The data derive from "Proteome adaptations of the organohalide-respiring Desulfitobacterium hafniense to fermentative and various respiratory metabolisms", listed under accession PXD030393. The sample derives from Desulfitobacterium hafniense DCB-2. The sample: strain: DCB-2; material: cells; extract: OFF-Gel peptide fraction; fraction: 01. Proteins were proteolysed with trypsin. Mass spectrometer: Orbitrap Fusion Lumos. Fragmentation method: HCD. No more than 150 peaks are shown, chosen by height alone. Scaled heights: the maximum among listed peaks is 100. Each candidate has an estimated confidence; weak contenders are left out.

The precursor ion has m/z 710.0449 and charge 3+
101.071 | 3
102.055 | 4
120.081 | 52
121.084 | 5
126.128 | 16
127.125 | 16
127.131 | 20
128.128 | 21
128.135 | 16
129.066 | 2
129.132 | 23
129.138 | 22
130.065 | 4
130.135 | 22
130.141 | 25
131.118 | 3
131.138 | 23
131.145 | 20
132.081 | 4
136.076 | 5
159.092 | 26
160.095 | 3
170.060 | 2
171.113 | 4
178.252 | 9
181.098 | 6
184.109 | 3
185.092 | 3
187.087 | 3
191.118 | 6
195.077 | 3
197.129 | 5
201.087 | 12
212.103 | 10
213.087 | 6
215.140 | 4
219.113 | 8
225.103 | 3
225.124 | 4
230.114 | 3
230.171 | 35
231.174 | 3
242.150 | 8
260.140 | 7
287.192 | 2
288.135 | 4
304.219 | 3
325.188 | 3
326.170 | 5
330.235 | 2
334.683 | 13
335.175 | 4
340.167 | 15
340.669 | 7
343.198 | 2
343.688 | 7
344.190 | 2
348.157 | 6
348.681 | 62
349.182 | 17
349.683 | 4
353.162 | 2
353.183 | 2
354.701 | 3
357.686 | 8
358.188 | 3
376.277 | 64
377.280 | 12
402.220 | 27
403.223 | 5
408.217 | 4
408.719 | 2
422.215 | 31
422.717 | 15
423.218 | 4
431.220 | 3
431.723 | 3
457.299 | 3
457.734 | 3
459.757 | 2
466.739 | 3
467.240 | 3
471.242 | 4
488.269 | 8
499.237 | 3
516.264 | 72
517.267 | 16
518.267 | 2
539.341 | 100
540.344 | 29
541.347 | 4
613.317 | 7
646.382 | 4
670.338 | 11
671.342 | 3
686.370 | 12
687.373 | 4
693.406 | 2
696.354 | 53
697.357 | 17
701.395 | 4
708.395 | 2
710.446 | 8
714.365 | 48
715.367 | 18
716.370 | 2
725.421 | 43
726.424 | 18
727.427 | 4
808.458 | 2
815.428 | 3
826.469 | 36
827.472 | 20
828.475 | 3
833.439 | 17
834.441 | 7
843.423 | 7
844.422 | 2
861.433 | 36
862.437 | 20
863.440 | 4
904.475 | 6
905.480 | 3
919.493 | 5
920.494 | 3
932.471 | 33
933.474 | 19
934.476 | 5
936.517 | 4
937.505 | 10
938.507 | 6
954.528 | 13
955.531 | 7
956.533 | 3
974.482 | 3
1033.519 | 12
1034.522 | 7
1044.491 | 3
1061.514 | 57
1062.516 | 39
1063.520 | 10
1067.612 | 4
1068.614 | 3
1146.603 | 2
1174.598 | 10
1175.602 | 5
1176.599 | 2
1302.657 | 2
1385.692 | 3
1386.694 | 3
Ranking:
#1 (+229.16)-GDNPTFAELQTWYK(+229.16) (99%)
Elemental formula: C93[13C]8H148N20[15N]2O28
Monoisotopic mass: 2127.1043 Da
Bond coverage: 13 of 13
Organism: Desulfitobacterium hafniense
Measured neutral mass: 2127.113 Da
Fragment ions: imm(Q) (101.07), imm(E) (102.06), imm(F) (120.08), imm(F) 13C (121.08), reporter ion (126.13), reporter ion (127.13), reporter ion (127.13), reporter ion (128.13), reporter ion (128.14), reporter ion (129.13), reporter ion (129.14), reporter ion (130.14), reporter ion (130.14), reporter ion (131.14), reporter ion (131.15), imm(Y) (136.08), imm(W) (159.09), imm(W) 13C (160.10), NP-CO internal (184.11), FA-CO internal (191.12), AE internal (201.09), NP internal (212.10), FA internal (219.11), QT internal (230.11), intact tag (230.17), intact tag 13C (231.17), LQ internal (242.15), TW-CO internal (260.14), b1 (287.19), TW internal (288.14), LQT-H2O internal (325.19), LQT internal (343.20), FAE internal (348.16), y3-NH3 2+ (354.70), y1 (376.28), y1 13C (377.28), b2 (402.22), b2 13C (403.22), a3 (488.27), b3-NH3 (499.24), b3 (516.26), b3 13C (517.27), b3 13C2 (518.27), y2 (539.34), y2 13C (540.34), y2 13C2 (541.35), b4 (613.32), a5 (686.37), a5 13C (687.37), b5-H2O (696.35), b5-H2O 13C (697.36), y3-NH3 (708.40), b5 (714.37), b5 13C (715.37), b5 13C2 (716.37), y3 (725.42), y3 13C (726.42), y3 13C2 (727.43), y4-H2O (808.46), y4 (826.47), y4 13C (827.47), y4 13C2 (828.48), a6 (833.44), a6 13C (834.44), b6-H2O (843.42), b6-H2O 13C (844.42), b6 (861.43), b6 13C (862.44), b6 13C2 (863.44), a7 (904.48), a7 13C (905.48), b7 (932.47), b7 13C (933.47), b7 13C2 (934.48), y5-H2O (936.52), y5-NH3 (937.51), y5-NH3 13C (938.51), y5 (954.53), y5 13C (955.53), y5 13C2 (956.53), a8 (1033.52), a8 13C (1034.52), b8-NH3 (1044.49), b8 (1061.51), b8 13C (1062.52), b8 13C2 (1063.52), y6 (1067.61), y6 13C (1068.61), a9 (1146.60), b9 (1174.60), b9 13C (1175.60), b9 13C2 (1176.60), b10 (1302.66), b11-H2O (1385.69), b11-H2O 13C (1386.69)